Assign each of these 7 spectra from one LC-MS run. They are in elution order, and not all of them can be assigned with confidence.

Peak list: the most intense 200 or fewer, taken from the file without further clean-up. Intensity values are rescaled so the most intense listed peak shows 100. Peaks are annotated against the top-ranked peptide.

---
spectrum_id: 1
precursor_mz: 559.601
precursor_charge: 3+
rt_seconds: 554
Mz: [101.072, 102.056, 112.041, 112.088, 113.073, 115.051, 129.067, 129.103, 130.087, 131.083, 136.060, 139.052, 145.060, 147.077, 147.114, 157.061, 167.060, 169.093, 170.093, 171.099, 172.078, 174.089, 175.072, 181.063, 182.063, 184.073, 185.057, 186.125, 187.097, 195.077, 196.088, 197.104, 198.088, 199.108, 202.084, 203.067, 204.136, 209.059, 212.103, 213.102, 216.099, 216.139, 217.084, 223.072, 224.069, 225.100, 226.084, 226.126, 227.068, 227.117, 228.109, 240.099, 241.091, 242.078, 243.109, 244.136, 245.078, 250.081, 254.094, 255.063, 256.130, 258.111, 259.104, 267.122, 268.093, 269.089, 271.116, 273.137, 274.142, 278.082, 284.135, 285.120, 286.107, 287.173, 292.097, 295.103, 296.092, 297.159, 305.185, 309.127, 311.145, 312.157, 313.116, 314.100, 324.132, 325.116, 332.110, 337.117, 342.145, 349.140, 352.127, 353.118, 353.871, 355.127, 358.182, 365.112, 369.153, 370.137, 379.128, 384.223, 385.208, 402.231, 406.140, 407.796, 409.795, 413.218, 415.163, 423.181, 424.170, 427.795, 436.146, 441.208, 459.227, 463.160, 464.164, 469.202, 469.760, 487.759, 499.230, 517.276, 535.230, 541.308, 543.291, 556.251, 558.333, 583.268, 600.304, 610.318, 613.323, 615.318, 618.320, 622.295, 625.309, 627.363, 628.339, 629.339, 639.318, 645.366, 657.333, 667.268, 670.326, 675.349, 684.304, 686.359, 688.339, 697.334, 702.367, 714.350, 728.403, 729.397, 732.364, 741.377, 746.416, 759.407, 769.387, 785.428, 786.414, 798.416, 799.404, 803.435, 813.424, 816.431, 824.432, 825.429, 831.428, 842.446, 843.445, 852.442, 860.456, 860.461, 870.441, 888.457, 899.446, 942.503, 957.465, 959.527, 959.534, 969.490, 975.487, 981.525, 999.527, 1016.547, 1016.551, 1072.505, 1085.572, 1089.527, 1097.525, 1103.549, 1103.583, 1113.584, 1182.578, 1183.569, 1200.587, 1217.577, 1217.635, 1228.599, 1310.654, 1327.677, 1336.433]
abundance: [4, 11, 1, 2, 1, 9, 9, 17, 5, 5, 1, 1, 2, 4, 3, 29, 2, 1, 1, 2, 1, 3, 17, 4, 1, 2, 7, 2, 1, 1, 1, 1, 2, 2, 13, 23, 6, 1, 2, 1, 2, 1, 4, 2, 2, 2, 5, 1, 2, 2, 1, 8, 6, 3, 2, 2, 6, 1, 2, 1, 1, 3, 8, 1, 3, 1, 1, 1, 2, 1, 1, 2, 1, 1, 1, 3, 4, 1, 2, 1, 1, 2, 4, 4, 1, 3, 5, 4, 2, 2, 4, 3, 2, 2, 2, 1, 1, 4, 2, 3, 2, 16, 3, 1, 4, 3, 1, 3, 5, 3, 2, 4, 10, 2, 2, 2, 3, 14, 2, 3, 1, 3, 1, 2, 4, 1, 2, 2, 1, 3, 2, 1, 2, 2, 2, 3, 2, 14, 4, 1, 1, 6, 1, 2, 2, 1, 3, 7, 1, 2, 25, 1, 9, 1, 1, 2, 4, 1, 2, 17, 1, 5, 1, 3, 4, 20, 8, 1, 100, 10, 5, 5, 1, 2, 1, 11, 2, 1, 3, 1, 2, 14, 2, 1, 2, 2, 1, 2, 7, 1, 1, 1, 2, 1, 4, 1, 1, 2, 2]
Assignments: Imm-Q (101.07); Imm-E (102.06); Imm-R-NH3 (112.09); int. GG (115.05); y1-H2O (129.10); y1-NH3 (130.09); int. SG (145.06); y1 (147.11); int. NS-CO (174.09); a2 (175.07); int. NS-H2O (184.07); b2-H2O (185.06); y2-H2O (186.13); int. GGT-H2O (198.09); int. PT (199.11); int. NS (202.08); b2 (203.07); y2 (204.14); int. GGT (216.10); int. DE-CO (217.08); int. DE-H2O (227.07); int. NSG-H2O (241.09); int. QN (243.11); int. DE (245.08); int. PTG (256.13); int. NSG (259.10); y3-H2O (287.17); y3 (305.19); b3-H2O (314.10); b3 (332.11); y4-H2O (384.22); y4-NH3 (385.21); y4 (402.23); y5-NH3 (541.31); y12-H2O++ (543.29); y13-H2O++ (600.30); y6-H2O (627.36); y6-NH3 (628.34); y6 (645.37); y7-H2O (728.40); y7-NH3 (729.40); y7 (746.42); y8-H2O (785.43); y8-NH3 (786.41); y8 (803.44); y9-H2O (842.45); y9-H2O isotope (843.45); y9 (860.46); y10-NH3 (942.50); y10 (959.53); y11-NH3 (999.53); y11 (1016.55); y12-H2O (1085.57); y12 (1103.58); y13-NH3 (1200.59); y13 (1217.64); y14-H2O (1327.68)
Candidates:
1) SDEQNSGVGGTSRPTGK - 99%
Formula: C65H109N23O29; From protein: Protein translocase subunit SecE (secE, H7C6C7); Measured neutral mass: 1675.781 Da

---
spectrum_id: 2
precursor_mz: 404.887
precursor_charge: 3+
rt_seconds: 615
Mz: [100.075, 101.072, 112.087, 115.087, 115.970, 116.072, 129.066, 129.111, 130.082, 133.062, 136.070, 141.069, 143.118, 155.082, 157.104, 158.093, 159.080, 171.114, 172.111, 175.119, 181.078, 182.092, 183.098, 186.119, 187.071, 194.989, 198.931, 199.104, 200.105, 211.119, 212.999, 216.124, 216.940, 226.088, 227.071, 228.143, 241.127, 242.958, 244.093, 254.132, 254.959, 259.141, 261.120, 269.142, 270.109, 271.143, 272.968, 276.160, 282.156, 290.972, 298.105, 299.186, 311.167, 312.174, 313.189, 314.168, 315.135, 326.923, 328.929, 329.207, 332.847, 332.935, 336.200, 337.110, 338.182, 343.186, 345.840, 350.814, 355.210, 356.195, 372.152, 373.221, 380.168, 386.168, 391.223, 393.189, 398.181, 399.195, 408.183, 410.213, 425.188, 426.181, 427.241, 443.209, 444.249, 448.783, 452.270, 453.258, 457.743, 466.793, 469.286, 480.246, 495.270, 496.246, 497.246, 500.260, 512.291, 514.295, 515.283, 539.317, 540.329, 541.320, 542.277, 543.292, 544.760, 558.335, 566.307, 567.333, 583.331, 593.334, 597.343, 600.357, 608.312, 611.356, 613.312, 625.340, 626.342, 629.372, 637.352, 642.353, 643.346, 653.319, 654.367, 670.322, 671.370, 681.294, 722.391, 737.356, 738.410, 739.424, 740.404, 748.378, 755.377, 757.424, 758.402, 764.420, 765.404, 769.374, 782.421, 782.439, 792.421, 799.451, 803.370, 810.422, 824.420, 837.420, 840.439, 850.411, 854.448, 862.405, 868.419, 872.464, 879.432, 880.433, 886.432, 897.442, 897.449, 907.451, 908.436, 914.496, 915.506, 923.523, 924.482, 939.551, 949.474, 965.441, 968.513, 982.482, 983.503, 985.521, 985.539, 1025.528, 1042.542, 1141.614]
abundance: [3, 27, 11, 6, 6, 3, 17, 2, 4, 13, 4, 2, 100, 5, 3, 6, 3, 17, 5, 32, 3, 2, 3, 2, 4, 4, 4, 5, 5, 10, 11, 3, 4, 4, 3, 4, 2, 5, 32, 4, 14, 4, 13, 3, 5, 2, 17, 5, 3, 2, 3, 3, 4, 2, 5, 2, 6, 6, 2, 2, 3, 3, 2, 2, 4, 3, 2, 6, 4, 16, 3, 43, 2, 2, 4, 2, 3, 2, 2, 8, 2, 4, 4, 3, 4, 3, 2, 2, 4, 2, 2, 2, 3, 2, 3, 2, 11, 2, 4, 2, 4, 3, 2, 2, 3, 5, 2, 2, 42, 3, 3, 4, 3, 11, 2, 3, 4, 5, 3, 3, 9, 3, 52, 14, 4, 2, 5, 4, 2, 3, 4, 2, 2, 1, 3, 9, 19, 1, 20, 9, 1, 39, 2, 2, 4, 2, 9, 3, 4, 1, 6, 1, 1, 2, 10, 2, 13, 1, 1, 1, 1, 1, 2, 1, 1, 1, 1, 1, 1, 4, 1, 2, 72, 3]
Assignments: Imm-Q (101.07); Imm-R-NH3 (112.09); int. GA (129.07); a2 (143.12); y1-NH3 (158.09); b2 (171.11); int. QA-CO (172.11); y1 (175.12); int. AD (187.07); int. QA (200.11); int. DQ (244.09); y2-NH3 (259.14); int. QAA (271.14); int. AAR (299.19); y6++ (336.20); y3-H2O (355.21); y3-NH3 (356.20); int. GADQ (372.15); y3 (373.22); int. ADQA (386.17); y7-H2O++ (391.22); int. QAAR (427.24); y8++ (457.74); y4-NH3 (512.29); y5-NH3 (583.33); y5 (600.36); y6-NH3 (654.37); y7-NH3 (782.42); y7 (799.45); b9 (840.44); y8-NH3 (897.45); y8 (914.50); y8 isotope (915.51); y9 (985.52); y10-NH3 (1025.53); y10 (1042.54); y11 (1141.61)
Candidates:
1) AVGADQAARPTR - 99%
Formula: C49H85N19O17; From protein: Alanine aminotransferase (cgR_2734, A0AB72VE38); Measured neutral mass: 1211.639 Da

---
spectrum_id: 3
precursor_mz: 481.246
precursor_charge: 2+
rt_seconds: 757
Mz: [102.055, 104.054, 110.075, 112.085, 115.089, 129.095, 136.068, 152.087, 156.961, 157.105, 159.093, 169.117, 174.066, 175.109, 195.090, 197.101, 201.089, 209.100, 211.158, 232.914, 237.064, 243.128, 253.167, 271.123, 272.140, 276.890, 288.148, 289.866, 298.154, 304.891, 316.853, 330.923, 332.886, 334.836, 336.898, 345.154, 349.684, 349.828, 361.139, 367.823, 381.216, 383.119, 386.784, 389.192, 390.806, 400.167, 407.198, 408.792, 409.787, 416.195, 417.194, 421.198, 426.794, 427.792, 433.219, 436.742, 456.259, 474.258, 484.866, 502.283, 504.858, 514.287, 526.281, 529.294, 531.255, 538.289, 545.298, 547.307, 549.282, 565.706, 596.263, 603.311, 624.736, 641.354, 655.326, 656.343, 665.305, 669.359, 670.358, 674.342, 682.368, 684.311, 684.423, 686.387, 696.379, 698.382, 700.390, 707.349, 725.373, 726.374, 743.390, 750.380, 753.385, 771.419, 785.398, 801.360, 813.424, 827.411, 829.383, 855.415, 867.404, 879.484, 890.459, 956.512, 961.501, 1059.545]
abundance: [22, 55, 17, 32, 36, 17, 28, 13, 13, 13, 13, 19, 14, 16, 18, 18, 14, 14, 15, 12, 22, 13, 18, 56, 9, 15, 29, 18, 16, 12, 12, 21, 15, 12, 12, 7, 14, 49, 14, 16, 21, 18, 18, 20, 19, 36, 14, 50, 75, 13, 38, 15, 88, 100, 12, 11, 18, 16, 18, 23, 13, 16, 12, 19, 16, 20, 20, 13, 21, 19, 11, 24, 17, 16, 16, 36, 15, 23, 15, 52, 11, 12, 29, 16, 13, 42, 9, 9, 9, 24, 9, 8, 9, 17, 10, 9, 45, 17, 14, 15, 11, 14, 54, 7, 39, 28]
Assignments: Imm-E (102.06); Imm-M (104.05); y2-H2O (201.09); b2-NH3 (271.12); b2 (288.15); a3 (389.19); b3-NH3 (400.17); b3 (417.19); y5 (545.30); y6-H2O (656.34); b5-NH3 (669.36); b5-NH3 isotope (670.36); y6 (674.34); b5 (686.39); b6-H2O (725.37); b6-NH3 (726.37); b6 (743.39); y7-NH3 (813.42); b7-NH3 (855.42)
Candidates:
1) MRELRGEA - 90%
Formula: C38H68N14O13S; From protein: Phage shock protein A (IM30), suppresses sigma54-dependent transcription (Cgl1961, Q8NP60); Measured neutral mass: 960.477 Da

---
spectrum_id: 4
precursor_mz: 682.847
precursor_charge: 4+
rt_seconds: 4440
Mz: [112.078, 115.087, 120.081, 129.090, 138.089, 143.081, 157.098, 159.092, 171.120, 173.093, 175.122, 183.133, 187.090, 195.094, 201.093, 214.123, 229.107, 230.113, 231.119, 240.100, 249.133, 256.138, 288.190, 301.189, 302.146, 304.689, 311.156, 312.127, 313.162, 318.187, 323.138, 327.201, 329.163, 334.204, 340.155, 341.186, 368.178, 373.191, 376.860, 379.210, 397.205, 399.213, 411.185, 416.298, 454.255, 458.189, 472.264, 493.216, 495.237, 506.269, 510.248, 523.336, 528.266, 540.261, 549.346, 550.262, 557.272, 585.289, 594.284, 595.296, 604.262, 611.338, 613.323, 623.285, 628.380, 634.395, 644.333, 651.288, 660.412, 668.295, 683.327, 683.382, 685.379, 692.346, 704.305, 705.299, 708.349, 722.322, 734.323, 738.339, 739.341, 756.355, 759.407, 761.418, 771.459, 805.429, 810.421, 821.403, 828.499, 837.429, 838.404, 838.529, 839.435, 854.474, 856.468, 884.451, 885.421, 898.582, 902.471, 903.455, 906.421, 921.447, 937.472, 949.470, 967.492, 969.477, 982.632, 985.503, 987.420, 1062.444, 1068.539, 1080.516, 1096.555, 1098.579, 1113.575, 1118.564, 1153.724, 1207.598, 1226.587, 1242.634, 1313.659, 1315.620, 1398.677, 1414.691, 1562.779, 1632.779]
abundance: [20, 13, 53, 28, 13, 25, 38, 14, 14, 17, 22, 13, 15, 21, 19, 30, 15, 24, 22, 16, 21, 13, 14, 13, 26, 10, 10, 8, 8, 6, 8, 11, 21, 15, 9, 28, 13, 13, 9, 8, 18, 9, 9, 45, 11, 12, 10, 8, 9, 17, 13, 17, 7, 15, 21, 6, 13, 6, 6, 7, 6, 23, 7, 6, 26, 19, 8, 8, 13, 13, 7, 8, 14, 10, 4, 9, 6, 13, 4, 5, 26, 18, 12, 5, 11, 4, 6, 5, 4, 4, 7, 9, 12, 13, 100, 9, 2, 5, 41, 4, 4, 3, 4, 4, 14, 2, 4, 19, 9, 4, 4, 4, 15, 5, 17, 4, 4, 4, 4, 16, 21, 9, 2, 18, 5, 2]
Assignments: Imm-F (120.08); y1 (175.12); b2 (230.11); a3 (301.19); int. GAVV (327.20); y3 (416.30); int. AEQE (458.19); b5 (557.27); y5 (628.38); b7-NH3 (668.30); b8-H2O (738.34); b8-NH3 (739.34); b8 (756.36); y6 (759.41); b9-H2O (837.43); b9-NH3 (838.40); y7-NH3 (839.44); y7 (856.47); y17++ (937.47); y8-H2O (967.49); y8 (985.50); b12 (1096.56); y9 (1113.58); y10 (1242.63); y11 (1313.66); b15-NH3 (1398.68); y12 (1414.69); y14 (1632.78)
Candidates:
1) TQVNNAGAVVAAAFTAEQEPMPDKLR - 99%
Formula: C117H190N34O39S; From protein: Phosphate acetyltransferase (cgR_2656, A0AB72VE67); Measured neutral mass: 2727.359 Da

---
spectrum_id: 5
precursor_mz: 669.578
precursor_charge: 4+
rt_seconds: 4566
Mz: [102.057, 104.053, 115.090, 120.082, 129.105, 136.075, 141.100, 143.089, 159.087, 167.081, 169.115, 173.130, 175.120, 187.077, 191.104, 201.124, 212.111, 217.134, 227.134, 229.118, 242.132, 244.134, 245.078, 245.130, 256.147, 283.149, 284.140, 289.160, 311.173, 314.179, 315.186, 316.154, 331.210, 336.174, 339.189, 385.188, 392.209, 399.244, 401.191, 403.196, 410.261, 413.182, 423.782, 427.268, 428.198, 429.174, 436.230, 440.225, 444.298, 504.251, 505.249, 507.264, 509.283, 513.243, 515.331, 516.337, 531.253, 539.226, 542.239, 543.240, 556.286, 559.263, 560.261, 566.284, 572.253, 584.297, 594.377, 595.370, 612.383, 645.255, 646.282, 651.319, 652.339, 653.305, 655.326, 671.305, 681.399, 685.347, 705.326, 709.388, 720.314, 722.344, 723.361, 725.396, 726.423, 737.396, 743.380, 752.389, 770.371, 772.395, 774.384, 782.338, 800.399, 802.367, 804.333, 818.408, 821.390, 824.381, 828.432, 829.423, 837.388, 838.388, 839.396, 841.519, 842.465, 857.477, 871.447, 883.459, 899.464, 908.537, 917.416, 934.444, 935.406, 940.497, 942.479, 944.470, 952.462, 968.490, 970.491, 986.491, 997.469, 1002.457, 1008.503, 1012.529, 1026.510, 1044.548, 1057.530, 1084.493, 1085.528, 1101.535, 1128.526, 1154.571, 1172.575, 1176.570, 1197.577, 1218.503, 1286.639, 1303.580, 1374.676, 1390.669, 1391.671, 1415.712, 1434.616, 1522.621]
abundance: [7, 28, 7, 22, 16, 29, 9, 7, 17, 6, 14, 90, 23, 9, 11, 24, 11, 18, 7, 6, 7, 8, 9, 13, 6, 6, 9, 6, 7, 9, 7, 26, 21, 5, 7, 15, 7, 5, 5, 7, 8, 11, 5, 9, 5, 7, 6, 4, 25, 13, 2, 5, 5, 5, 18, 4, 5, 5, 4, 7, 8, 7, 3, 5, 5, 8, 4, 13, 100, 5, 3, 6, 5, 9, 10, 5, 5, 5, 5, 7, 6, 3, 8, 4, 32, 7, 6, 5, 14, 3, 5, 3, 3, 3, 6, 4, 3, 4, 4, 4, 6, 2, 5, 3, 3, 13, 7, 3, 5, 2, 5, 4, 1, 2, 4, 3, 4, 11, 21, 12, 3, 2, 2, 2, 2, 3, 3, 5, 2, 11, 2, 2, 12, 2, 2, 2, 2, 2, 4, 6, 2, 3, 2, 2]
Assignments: Imm-M (104.05); Imm-F (120.08); a2 (173.13); y1 (175.12); b2 (201.12); int. PF-CO (217.13); int. LD (229.12); int. DE (245.08); int. PF (245.13); y3-NH3 (314.18); b3 (316.15); y3 (331.21); int. PFAS (403.20); y4-NH3 (427.27); y4 (444.30); y5 (515.33); y5 isotope (516.34); y6-NH3 (595.37); y6 (612.38); b7 (646.28); y7-NH3 (709.39); y14-H2O++ (722.34); y7 (726.42); y8 (857.48); y18-H2O++ (942.48); b10-H2O (952.46); y9-H2O (968.49); b10 (970.49); y9 (986.49); y10-NH3 (1084.49); y10 (1101.54); y11-H2O (1154.57); y11 (1172.58); b12-NH3 (1197.58); y13 (1390.67); y13 isotope (1391.67)
Candidates:
1) SLDAGSDKPVPFASMADEMNPALGVR - 99%
Formula: C114H183N31O39S2; From protein: Phosphoenolpyruvate-protein phosphotransferase (Cgl1933, Q8NP83); Measured neutral mass: 2674.283 Da

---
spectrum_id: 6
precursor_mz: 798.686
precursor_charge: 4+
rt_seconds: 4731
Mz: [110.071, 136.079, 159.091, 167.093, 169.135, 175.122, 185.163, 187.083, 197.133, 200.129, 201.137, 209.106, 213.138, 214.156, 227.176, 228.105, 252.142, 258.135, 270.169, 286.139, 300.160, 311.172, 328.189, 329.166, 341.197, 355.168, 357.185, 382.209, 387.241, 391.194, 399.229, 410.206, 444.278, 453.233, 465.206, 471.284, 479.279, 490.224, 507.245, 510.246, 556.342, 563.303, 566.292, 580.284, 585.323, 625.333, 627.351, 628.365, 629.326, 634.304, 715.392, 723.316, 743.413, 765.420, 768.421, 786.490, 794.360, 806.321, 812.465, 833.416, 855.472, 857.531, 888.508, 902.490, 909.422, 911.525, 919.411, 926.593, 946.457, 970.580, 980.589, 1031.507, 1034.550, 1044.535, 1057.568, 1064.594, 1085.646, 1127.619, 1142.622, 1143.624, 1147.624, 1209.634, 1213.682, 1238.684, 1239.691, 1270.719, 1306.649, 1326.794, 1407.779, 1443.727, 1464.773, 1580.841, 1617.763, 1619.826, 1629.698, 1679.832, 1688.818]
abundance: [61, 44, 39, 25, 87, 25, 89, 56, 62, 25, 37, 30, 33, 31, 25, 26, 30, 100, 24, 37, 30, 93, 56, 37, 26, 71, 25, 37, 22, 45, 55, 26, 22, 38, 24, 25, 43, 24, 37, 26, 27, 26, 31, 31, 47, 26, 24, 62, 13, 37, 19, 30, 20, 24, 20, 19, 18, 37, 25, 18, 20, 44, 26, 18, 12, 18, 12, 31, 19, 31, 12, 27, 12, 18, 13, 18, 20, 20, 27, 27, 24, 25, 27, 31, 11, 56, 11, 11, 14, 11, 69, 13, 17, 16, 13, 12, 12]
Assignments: Imm-H (110.07); y1 (175.12); a2 (185.16); int. VDA (286.14); int. DLA (300.16); int. PVN (311.17); b3 (328.19); b4 (399.23); b6 (585.32); y14-NH3++ (627.35); y8 (786.49); b17-H2O++ (855.47); y9 (857.53); y22-NH3++ (1034.55); y11 (1085.65); y24-H2O++ (1147.62); y13 (1213.68); y14 (1270.72); y15 (1407.78); y16 (1464.77)
Candidates:
1) LVDAVSVPVNITAHPVDGHGAGDLATLAGLGVR - 90%
Formula: C140H231N41O44; From protein: PEP phosphonomutase and related enzymes (Cgl1060, Q8NRI8); Measured neutral mass: 3190.715 Da

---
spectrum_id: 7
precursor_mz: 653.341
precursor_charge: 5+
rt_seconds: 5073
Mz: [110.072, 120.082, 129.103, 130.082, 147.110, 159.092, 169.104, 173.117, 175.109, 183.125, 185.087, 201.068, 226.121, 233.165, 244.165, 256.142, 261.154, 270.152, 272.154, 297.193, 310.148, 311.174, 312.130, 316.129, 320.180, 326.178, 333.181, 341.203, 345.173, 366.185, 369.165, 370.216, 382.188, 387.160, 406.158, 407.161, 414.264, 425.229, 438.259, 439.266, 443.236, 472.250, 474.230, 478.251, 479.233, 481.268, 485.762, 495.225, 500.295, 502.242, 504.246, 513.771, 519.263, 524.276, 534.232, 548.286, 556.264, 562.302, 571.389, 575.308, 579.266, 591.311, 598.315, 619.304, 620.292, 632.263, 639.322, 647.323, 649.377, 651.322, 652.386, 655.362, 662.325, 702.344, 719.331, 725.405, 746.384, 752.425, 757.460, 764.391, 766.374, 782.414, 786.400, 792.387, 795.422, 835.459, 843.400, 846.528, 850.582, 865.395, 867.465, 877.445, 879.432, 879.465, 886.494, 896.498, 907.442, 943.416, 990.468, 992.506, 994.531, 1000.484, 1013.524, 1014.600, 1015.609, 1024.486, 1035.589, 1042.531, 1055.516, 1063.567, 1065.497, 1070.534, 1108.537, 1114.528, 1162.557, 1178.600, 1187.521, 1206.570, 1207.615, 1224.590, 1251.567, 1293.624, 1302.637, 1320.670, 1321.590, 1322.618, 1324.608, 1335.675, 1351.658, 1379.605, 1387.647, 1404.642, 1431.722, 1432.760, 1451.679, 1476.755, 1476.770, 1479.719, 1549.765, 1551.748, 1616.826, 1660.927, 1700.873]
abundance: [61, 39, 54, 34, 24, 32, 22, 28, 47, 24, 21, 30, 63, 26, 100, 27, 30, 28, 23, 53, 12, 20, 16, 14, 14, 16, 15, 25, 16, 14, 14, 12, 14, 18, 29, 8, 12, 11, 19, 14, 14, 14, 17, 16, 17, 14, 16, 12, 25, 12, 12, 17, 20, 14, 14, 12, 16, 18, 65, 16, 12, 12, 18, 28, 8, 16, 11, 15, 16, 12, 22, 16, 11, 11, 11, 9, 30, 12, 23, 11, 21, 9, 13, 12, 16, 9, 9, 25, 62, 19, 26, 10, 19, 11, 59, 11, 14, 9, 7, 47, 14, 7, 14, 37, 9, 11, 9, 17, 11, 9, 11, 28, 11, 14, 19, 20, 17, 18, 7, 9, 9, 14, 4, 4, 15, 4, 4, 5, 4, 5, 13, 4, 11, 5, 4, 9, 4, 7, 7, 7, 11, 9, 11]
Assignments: Imm-H (110.07); Imm-F (120.08); y1-H2O (129.10); y1 (147.11); a2 (233.17); y2 (244.17); b2 (261.15); y4 (414.26); y18+++ (598.32); b7 (746.38); b8 (843.40); b11 (1070.53); y11 (1207.62); y12 (1320.67); y13-H2O (1431.72); b30-H2O++ (1451.68); b32-H2O++ (1549.77)
Candidates:
1) IFEEAGVPAGVISTVAGAGSEIGDHFVTHAVPK - 60%
2) something else - 40%
Measured neutral mass: 3261.669 Da

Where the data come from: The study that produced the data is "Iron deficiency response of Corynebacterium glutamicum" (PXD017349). Sample: Corynebacterium glutamicum ATCC 13032. The study examines how the soil bacterium Corynebacterium glutamicum adjusts its proteome to iron limitation during growth in glucose minimal medium. Wild-type cells were grown with regular (36 µM) or low (1 µM) iron in biological triplicates, with technical replicates, and harvested in late exponential phase. They were analysed by shotgun nanoLC-MS/MS and SWATH-MS quantification. The proteins had been digested by trypsin. Note that the instrument was TripleTOF 6600.